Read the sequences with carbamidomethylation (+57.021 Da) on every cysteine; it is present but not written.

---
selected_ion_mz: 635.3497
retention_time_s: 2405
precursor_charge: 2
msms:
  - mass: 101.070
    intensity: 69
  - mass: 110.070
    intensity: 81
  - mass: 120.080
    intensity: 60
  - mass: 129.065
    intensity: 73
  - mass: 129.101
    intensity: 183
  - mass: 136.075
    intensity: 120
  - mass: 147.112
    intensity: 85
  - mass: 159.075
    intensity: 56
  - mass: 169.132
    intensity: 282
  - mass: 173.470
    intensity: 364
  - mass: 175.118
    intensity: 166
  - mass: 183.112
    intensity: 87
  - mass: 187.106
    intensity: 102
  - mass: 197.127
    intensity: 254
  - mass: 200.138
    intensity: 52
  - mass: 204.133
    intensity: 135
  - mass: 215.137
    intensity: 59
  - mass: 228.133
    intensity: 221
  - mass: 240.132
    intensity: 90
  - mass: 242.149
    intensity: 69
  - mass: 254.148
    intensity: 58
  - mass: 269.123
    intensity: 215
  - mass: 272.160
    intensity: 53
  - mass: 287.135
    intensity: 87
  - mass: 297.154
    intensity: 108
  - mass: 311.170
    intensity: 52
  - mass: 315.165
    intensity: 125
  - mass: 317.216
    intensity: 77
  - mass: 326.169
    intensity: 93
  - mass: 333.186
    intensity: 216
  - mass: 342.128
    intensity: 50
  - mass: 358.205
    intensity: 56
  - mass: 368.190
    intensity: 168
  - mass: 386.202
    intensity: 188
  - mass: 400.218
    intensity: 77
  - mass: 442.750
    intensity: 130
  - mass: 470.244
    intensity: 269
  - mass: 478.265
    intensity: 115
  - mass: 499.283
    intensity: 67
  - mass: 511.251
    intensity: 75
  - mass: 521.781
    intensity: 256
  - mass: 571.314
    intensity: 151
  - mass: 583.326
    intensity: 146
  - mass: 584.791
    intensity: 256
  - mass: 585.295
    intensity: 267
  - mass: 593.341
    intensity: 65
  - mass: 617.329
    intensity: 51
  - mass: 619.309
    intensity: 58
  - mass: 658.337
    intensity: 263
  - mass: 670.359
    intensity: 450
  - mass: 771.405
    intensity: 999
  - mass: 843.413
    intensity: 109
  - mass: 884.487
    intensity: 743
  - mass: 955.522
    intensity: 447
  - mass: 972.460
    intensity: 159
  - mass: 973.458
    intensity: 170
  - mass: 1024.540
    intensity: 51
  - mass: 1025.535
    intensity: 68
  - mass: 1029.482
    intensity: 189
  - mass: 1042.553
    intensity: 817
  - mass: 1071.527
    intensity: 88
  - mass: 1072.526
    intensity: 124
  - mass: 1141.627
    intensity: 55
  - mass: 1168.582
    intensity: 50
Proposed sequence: GAVSALTSLHGTR
Posterior probability: 99%
PTMs: none
Precursor error: +0.9 ppm
Matched intensity: 61%
Cleavages seen: 10 of 12
Observed mass: 1268.685 Da
Peak labels: y7 771.405 | y10 1042.553 | y8 884.487 | y6 670.359 | y9 955.522 | y4 470.244 | y10^2 521.781 | b3 228.133 | y3 333.186 | b5 386.202 | b5-H2O 368.190 | y1 175.118 | y11^2 571.314 | y5 583.326 | y8^2 442.750 | b4 315.165 | y9^2 478.265 | b4-H2O 297.154 | internal VS 187.106 | immonium H 110.070 | b2 129.065 | a2 101.070 | y10-NH3 1025.535 | b6 499.283 | internal LT 215.137 | internal SAL-H2O 254.148 | a5 358.205 | internal SA 159.075 | y11 1141.627 | internal SAL 272.160 | a3 200.138 | y10-H2O 1024.540
Probably co-isolated: VPVEGQPEDIGK, charge 2, m/z 634.33; its peaks: y1 147.112 | b2 197.127 | y2 204.133 | y3 317.216 | y6 658.337 | y8 843.413 | y9 972.460 | y10 1071.527 | y11 1168.582

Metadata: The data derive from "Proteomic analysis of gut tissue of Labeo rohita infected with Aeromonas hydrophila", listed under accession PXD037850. The sample is from Labeo rohita. Experimental condition: material: intestine tissue; treatment: vehicle (PBS injection); time: 48 hours post infection. The proteins had been digested by trypsin. Fragmentation by HCD; spectra measured on Orbitrap Fusion.